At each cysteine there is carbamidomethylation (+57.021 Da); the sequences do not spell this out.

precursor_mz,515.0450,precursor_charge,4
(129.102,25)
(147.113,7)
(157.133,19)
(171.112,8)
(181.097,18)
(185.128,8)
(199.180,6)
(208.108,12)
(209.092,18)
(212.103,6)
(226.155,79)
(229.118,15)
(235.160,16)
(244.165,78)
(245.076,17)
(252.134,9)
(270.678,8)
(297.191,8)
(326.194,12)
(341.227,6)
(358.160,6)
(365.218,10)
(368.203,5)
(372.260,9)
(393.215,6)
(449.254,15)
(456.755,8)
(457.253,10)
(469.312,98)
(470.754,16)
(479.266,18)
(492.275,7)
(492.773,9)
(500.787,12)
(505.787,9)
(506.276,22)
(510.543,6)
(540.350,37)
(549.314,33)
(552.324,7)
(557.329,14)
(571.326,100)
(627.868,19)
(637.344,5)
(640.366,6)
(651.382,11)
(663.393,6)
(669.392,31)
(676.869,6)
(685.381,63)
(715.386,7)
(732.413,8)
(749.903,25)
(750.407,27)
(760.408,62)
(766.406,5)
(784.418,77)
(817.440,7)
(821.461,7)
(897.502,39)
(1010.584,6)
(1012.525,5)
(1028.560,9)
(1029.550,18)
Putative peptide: QPALRPNPTAILDEAPKPK at M+1 (prob. 0.90)
Modifications: none | Molecular formula: C92H154N26O27 | Intensity explained: 83% | Bonds covered: 11 of 18 | Precursor neutral mass: 2056.151 Da (M+1 peak)
Fragment matches:
(129.102,25) y1-H2O
(147.113,7) y1
(157.133,19) int. AL-CO
(171.112,8) ?
(181.097,18) ?
(185.128,8) int. AL
(199.180,6) ?
(208.108,12) b2-H2O
(209.092,18) b2-NH3
(212.103,6) int. PN
(226.155,79) y2-H2O
(229.118,15) int. LD
(235.160,16) y4^2+
(244.165,78) y2
(245.076,17) int. DE
(252.134,9) ?
(270.678,8) y5^2+
(297.191,8) int. APK
(326.194,12) y6-H2O^2+
(341.227,6) int. ALR
(358.160,6) int. LDE
(365.218,10) ?
(368.203,5) int. RPN
(372.260,9) y3
(393.215,6) b4-NH3
(449.254,15) y8^2+
(456.755,8) ?
(457.253,10) ?
(469.312,98) y4
(470.754,16) ?
(479.266,18) b9-H2O^2+
(492.275,7) ?
(492.773,9) ?
(500.787,12) ?
(505.787,9) ?
(506.276,22) ?
(510.543,6) ?
(540.350,37) y5
(549.314,33) b5-NH3
(552.324,7) ?
(557.329,14) ?
(571.326,100) b11-H2O^2+
(627.868,19) b12-H2O^2+
(637.344,5) ?
(640.366,6) y12^2+
(651.382,11) y6-H2O
(663.393,6) b6
(669.392,31) y6
(676.869,6) ?
(685.381,63) b13-H2O^2+
(715.386,7) ?
(732.413,8) ?
(749.903,25) b14-H2O^2+
(750.407,27) b14-H2O^2+ isotope
(760.408,62) b7-NH3
(766.406,5) y7-H2O
(784.418,77) y7
(817.440,7) ?
(821.461,7) ?
(897.502,39) y8
(1010.584,6) y9
(1012.525,5) ?
(1028.560,9) b10-H2O
(1029.550,18) b10-NH3

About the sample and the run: The sample comes from Homo sapiens. Fragmentation used: HCD.